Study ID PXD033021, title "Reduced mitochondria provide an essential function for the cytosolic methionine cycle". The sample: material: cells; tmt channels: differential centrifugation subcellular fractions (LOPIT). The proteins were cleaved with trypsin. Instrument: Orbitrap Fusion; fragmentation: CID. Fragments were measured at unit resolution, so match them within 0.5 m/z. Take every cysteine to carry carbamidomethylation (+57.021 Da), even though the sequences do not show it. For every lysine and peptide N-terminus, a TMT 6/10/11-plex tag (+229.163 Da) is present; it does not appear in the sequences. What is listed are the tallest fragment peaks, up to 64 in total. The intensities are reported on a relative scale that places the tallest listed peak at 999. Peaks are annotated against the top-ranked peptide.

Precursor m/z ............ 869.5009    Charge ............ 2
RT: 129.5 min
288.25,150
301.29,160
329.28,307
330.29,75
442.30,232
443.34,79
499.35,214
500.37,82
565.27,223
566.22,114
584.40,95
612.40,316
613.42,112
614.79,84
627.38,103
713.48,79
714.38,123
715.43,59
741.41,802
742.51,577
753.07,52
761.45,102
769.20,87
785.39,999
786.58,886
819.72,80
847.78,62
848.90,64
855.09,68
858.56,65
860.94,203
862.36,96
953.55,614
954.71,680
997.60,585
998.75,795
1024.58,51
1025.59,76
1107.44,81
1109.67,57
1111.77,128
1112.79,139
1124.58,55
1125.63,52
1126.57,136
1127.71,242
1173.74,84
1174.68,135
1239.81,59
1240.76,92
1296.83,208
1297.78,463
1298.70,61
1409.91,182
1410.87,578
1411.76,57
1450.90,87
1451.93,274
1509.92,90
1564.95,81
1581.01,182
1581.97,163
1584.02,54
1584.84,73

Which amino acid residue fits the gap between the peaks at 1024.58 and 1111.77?
The gap equals 87.19 and corresponds to serine (S), which has a residue mass of 87.03.

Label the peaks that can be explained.
y_2 288.25, y_5 627.38, y_6 714.38, y_7 785.39, y_9 997.60, y_10 1126.57, y_11 1239.81, y_12 1296.83, y_13 1409.91, b_1 329.28, b_2 442.30, b_3 499.35, b_4 612.40, b_5 741.41, b_7 953.55, b_8 1024.58, b_9 1111.77, b_12 1450.90, y_10-17 1109.67, a_1 301.29, a_4 584.40, a_5 713.48, b_2 13C 443.34, b_3 13C 500.37, b_4 13C 613.42, y_6 13C 715.43

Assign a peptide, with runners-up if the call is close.
VLGLEPDASPLEIR
Match probability: 99%

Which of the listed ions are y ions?
y2, y5, y6, y7, y9, y10, y11, y12 and y13.

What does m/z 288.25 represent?
At m/z 288.25 the ion is y_2, which denotes the last 2 residues (IR), charge 1+.

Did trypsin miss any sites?
Zero.